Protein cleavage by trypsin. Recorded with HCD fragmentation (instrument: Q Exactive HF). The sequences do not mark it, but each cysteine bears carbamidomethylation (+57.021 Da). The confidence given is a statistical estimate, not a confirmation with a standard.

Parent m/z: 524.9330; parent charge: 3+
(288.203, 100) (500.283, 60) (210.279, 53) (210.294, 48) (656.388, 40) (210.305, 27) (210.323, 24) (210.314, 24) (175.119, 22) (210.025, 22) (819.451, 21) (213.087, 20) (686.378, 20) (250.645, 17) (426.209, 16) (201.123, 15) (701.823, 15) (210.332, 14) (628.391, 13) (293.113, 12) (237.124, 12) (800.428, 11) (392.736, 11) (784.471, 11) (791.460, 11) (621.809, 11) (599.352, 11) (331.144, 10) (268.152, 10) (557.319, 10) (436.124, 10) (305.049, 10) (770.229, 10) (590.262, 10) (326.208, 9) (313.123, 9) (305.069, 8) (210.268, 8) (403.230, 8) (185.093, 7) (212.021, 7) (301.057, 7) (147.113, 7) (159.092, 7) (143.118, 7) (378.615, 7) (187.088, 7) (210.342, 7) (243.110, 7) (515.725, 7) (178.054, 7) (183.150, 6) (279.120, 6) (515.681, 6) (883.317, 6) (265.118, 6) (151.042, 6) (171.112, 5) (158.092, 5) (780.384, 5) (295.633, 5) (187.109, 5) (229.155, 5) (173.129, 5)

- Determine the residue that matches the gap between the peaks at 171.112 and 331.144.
  With a residue mass of 160.031, cysteine (C) with carbamidomethylation matches the gap of 160.032.

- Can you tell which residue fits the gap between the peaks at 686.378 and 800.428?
  The gap amounts to 114.050; the matching residue is asparagine (N) at residue mass 114.043.

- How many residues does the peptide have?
  Residues: 14.

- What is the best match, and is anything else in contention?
  LGCSLNQNSVPDIR, very strong

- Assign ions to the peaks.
  143.118 a2; 158.092 y1-NH3; 171.112 b2; 175.119 y1; 250.645 y4²⁺; 288.203 y2; 331.144 b3; 403.230 y3; 500.283 y4; 599.352 y5; 686.378 y6; 800.428 y7

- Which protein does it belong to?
  Dystroglycan 1 (Dag1, Q62165), residues 260 to 273 (not unique: other genes encoding it, 1).

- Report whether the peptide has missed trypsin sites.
  Missed cleavages: none.

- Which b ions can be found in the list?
  b2 and b3.

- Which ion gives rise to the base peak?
  Peak m/z 288.203 -> y2: the last 2 residues (IR), charge 1+.